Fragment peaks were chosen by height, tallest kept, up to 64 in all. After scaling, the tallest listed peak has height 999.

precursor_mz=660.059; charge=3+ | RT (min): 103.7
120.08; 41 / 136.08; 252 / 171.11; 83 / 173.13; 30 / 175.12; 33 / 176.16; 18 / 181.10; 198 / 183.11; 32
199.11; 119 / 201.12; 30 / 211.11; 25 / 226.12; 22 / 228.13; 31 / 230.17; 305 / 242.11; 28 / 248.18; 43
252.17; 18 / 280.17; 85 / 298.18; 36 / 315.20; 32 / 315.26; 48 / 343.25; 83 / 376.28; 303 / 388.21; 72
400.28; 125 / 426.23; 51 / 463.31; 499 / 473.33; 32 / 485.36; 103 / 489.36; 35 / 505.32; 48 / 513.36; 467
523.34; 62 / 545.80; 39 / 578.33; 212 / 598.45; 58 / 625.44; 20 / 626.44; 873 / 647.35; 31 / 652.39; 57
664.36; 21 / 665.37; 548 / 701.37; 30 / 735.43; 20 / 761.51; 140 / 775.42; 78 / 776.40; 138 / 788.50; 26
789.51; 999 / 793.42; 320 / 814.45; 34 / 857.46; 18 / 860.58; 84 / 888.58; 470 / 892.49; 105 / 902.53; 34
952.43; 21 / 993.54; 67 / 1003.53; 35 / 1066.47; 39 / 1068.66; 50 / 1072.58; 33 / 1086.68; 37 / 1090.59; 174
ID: (+229.16)-IGIIYVPTVQSDSK(+229.16)
Confidence: very high, 99%
Not ruled out: none
Modified residues: a TMT 6/10/11-plex tag on the N-terminus and a TMT 6/10/11-plex tag on K14 | Formula: C85[13C]8H154N18[15N]2O26 | Monoisotopic mass: 1977.1552 Da | Explained intensity: 90% | Order taken from the database: none
Fragment matches:
120.08; 41 [n/a] / 136.08; 252 [immonium Y] / 171.11; 83 [GI internal] / 173.13; 30 [TV-CO internal] / 175.12; 33 [n/a] / 176.16; 18 [n/a] / 181.10; 198 [PT-H2O internal] / 183.11; 32 [TV-H2O internal]
199.11; 119 [PT internal] / 201.12; 30 [TV internal] / 211.11; 25 [n/a] / 226.12; 22 [n/a] / 228.13; 31 [VQ internal] / 230.17; 305 [tag ion] / 242.11; 28 [n/a] / 248.18; 43 [n/a]
252.17; 18 [n/a] / 280.17; 85 [VPT-H2O internal] / 298.18; 36 [VPT internal] / 315.20; 32 [n/a] / 315.26; 48 [a1+] / 343.25; 83 [b1+] / 376.28; 303 [y1+] / 388.21; 72 [y5-H2O++]
400.28; 125 [b2+] / 426.23; 51 [PTVQ internal] / 463.31; 499 [y2+] / 473.33; 32 [n/a] / 485.36; 103 [a3+] / 489.36; 35 [n/a] / 505.32; 48 [n/a] / 513.36; 467 [b3+]
523.34; 62 [n/a] / 545.80; 39 [y8++] / 578.33; 212 [y3+] / 598.45; 58 [a4+] / 625.44; 20 [n/a] / 626.44; 873 [b4+] / 647.35; 31 [y4-H2O+] / 652.39; 57 [n/a]
664.36; 21 [n/a] / 665.37; 548 [y4+] / 701.37; 30 [n/a] / 735.43; 20 [n/a] / 761.51; 140 [a5+] / 775.42; 78 [y5-H2O+] / 776.40; 138 [y5-NH3+] / 788.50; 26 [n/a]
789.51; 999 [b5+] / 793.42; 320 [y5+] / 814.45; 34 [n/a] / 857.46; 18 [n/a] / 860.58; 84 [a6+] / 888.58; 470 [b6+] / 892.49; 105 [y6+] / 902.53; 34 [n/a]
952.43; 21 [n/a] / 993.54; 67 [y7+] / 1003.53; 35 [n/a] / 1066.47; 39 [n/a] / 1068.66; 50 [b8-H2O+] / 1072.58; 33 [y8-H2O+] / 1086.68; 37 [b8+] / 1090.59; 174 [y8+]

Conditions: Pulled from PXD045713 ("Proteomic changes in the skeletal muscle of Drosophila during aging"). Sample from Drosophila melanogaster. The study asks how the skeletal muscle proteome of Drosophila changes with age, as part of work on the ubiquitin-conjugating enzyme UBE2D/eff in proteostasis. Thoraces from young (1-week) and old (8-week) male w1118 flies (5 biological replicates each) were TMT-labelled, pooled and fractionated, so every run holds all samples. Protein digestion was performed with trypsin. Measured on Orbitrap Fusion (HCD).